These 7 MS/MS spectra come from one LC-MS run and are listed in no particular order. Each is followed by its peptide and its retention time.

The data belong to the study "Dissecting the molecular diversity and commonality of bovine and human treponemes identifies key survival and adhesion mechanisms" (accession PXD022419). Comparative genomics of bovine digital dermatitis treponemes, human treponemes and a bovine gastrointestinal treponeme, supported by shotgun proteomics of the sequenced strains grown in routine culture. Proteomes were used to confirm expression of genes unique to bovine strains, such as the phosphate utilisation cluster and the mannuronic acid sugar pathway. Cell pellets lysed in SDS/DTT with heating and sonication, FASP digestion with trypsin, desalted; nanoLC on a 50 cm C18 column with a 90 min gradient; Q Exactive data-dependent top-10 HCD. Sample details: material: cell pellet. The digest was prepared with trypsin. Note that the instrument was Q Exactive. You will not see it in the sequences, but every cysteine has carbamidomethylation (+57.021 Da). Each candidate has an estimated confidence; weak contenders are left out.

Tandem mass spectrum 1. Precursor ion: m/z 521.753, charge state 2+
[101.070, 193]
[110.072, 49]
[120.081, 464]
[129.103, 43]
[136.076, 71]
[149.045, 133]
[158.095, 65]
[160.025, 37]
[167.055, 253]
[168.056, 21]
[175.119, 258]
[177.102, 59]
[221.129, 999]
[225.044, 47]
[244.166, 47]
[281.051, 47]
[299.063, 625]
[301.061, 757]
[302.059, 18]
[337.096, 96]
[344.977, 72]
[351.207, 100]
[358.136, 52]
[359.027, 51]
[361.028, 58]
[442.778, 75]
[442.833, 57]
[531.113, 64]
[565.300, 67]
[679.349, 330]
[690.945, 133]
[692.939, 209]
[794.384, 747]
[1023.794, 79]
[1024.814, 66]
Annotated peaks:
y1: 175.12
y4: 565.30
y5: 679.35
y6: 794.38
y1-17: 158.10
a2: 221.13
internal DNQ: 358.14
immonium Q: 101.07
immonium F: 120.08
immonium Y: 136.08
Likeliest peptide: TFDNQYVR - 95%
Retention time: 33.3 min

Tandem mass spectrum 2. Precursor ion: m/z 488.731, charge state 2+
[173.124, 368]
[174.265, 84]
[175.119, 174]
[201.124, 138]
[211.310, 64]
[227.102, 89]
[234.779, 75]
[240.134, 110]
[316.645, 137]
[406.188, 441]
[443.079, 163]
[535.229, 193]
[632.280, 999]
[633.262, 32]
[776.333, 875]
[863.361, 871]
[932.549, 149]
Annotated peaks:
y1: 175.12
y3: 406.19
y4: 535.23
y5: 632.28
y5(2+): 316.65
y7: 776.33
y8: 863.36
b2: 201.12
b3-18: 240.13
internal PE: 227.10
Likeliest peptide: LSGSPEACR - 99%
Retention time: 19.5 min

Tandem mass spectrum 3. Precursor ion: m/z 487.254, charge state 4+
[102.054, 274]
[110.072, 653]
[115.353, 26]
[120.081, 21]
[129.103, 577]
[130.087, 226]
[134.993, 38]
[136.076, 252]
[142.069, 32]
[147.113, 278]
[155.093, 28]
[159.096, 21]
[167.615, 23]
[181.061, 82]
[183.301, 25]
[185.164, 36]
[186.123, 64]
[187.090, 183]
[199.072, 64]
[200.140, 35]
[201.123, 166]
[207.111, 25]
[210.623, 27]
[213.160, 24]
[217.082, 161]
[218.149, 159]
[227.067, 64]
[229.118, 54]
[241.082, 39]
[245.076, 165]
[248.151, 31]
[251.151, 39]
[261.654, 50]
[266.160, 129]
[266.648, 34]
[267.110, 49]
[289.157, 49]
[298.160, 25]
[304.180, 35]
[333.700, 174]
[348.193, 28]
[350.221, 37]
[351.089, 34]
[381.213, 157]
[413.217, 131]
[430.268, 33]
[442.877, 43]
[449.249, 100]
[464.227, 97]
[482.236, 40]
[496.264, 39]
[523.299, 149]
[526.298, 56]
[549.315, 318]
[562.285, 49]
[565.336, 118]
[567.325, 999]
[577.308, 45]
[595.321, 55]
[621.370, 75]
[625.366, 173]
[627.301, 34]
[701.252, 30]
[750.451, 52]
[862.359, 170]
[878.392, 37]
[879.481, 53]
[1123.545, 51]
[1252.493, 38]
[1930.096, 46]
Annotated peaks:
y1: 147.11
y2: 218.15
y3: 381.21
y5: 565.34
y7: 750.45
y8: 879.48
y10(2+): 562.29
b2: 266.16
b4: 482.24
b5: 595.32
b5(2+): 298.16
y1-18: 129.10
y1-17: 130.09
y2-18: 200.14
y2-17: 201.12
y9-17(2+): 496.26
b2-18: 248.15
b4-18: 464.23
b5-18: 577.31
b5-18(2+): 289.16
a5: 567.33
internal ALY: 348.19
immonium E: 102.05
immonium H: 110.07
immonium Y: 136.08
Likeliest peptide: HKDTIVEDEEGKALYAK - 99%
Retention time: 33.9 min

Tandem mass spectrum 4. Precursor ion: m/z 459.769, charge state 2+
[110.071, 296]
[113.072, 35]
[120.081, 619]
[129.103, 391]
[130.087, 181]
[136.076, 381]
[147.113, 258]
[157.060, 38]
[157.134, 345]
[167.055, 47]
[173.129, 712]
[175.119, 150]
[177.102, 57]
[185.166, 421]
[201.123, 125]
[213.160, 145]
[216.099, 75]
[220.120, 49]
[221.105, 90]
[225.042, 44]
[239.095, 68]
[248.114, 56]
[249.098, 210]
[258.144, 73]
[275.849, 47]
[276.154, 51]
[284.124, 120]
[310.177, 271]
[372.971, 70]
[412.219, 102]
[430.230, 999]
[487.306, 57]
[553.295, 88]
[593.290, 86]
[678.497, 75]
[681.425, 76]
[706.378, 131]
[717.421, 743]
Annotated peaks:
y1: 147.11
y2: 276.15
y4: 430.23
y5: 593.29
y6: 706.38
b2: 213.16
y1-18: 129.10
y1-17: 130.09
y2-18: 258.14
y4-18: 412.22
a2: 185.17
internal PGE: 284.12
immonium Y: 136.08
Likeliest peptide: VILYPGEK - 99%
Retention time: 38.8 min

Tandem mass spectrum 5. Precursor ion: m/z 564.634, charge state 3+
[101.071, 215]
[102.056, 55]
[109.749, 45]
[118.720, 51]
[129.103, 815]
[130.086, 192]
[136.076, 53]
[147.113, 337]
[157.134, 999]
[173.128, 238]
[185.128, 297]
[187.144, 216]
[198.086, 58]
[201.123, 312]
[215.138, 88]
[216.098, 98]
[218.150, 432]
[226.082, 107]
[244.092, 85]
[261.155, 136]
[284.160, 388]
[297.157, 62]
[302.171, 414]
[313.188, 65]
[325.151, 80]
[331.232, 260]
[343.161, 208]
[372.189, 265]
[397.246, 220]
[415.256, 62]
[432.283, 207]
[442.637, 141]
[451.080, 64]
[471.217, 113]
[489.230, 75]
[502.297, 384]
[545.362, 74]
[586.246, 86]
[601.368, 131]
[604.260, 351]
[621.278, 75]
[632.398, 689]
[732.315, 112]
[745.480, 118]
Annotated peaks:
y1: 147.11
y2: 218.15
y3: 331.23
y4: 432.28
y5: 545.36
y6: 632.40
y7: 745.48
b5: 489.23
b6: 604.26
b7: 732.32
y1-18: 129.10
y1-17: 130.09
y2-17: 201.12
y4-17: 415.26
b5-18: 471.22
b6-18: 586.25
internal TIS-18: 284.16
internal TIS: 302.17
immonium Q: 101.07
Likeliest peptide: KSDGTDQNTISLTIAK - 99%
Retention time: 38.8 min

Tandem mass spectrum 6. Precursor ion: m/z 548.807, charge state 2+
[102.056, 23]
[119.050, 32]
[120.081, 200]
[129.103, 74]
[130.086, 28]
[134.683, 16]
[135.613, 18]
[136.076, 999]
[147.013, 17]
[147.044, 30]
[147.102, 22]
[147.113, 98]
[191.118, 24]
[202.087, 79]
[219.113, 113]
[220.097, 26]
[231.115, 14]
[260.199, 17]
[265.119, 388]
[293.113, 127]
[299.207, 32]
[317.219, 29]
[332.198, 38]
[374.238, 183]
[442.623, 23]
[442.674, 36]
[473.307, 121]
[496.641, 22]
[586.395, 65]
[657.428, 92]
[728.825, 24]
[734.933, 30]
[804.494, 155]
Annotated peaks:
y1: 147.11
y2: 260.20
y3: 317.22
y4: 374.24
y5: 473.31
y6: 586.40
y7: 657.43
y8: 804.49
b2: 293.11
y1-18: 129.10
y1-17: 130.09
y3-18: 299.21
a2: 265.12
internal FA-28: 191.12
internal FA: 219.11
internal FAL: 332.20
immonium E: 102.06
immonium F: 120.08
immonium Y: 136.08
Likeliest peptide: YEFALVGGIK - 99%
Retention time: 57.5 min

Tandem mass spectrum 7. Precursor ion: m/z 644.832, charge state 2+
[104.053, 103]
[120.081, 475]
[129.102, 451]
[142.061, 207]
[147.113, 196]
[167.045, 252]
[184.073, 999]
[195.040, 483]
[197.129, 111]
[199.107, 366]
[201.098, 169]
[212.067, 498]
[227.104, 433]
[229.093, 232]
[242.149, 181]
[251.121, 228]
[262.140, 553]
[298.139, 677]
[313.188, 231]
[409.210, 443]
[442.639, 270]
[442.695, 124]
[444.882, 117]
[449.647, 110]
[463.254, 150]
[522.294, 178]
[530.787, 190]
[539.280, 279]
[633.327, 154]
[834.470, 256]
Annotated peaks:
y1: 147.11
y2: 262.14
y3: 409.21
y4: 522.29
y7: 834.47
y9(2+): 530.79
b2: 229.09
y1-18: 129.10
y5-17: 633.33
b2-17: 212.07
a2: 201.10
internal PEA: 298.14
internal ALQ: 313.19
internal PEALQ: 539.28
immonium F: 120.08
Likeliest peptide: NNPEALQLFDK - 99%
Retention time: 52.1 min